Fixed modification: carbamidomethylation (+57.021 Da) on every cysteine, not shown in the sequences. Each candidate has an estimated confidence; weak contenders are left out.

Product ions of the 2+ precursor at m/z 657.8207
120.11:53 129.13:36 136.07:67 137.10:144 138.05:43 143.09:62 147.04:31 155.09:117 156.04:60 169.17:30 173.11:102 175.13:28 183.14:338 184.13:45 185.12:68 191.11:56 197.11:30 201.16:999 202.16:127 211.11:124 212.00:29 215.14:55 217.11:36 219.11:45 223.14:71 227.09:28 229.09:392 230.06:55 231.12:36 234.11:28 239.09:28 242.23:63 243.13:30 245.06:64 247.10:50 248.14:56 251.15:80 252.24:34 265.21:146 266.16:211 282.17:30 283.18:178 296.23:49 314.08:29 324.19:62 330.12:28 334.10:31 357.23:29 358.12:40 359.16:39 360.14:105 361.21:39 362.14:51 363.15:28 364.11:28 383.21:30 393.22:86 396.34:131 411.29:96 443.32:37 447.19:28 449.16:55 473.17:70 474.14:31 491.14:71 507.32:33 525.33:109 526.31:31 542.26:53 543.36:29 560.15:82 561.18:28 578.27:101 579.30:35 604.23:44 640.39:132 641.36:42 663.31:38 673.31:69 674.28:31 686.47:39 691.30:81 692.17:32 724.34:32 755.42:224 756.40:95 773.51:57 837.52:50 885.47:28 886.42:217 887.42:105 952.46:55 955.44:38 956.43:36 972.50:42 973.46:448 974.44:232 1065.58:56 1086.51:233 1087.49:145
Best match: EVLSMDDEIQK(+8)
Chance of being right: 0.99
PTMs: a heavy SILAC label on K11
Elemental formula: C48[13C]6H91N11[15N]2O22S
Monoisotopic mass: 1313.6264 Da
Share of listed intensity explained: 56%
Bond coverage: 9 of 10
Protein: Glutamine--fructose-6-phosphate aminotransferase [isomerizing] 1 (GFPT1, Q06210)
Protein positions: 537-547
Organism: Homo sapiens
Observed mass: 1313.627 Da
Order not shown by the fragments: E1-V2
Peak identities:
- 137.10: y1-H2O
- 155.09: y1
- 201.16: a2
- 211.11: b2-H2O
- 229.09: b2
- 265.21: y2-H2O
- 266.16: y2-NH3
- 283.18: y2
- 324.19: b3-H2O
- 396.34: y3
- 411.29: b4-H2O
- 507.32: y4-H2O
- 525.33: y4
- 526.31: y4 M+1
- 542.26: b5-H2O
- 560.15: b5
- 561.18: b5 M+1
- 640.39: y5
- 641.36: y5 M+1
- 755.42: y6
- 756.40: y6 M+1
- 886.42: y7
- 887.42: y7 M+1
- 955.44: y8-H2O
- 973.46: y8
- 974.44: y8 M+1
- 1086.51: y9
- 1087.49: y9 M+1

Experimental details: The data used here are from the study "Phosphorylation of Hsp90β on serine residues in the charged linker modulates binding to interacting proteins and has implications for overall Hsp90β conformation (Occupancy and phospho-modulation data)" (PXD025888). Sample: Homo sapiens. These spectra were measured on Orbitrap Fusion. Fragment m/z values are accurate only to about 0.5.